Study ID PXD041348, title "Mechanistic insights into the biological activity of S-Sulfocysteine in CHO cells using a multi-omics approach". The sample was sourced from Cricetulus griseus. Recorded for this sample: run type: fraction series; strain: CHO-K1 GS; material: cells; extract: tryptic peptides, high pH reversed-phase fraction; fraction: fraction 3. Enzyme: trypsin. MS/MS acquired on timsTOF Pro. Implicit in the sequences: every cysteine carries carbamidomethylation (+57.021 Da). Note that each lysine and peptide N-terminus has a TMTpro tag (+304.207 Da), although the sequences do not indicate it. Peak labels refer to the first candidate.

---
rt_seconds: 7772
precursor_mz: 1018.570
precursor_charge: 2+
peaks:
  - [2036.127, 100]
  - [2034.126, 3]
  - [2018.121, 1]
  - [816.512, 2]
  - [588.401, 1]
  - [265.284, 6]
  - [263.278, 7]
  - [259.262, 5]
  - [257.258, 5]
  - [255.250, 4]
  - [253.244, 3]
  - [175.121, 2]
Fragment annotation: 175.12 y1, 588.40 b3, 816.51 b5, 2036.13 precursor
Match: GLLVEPASNSYLLAER
Match probability: 0.60
Observed mass: 2035.125 Da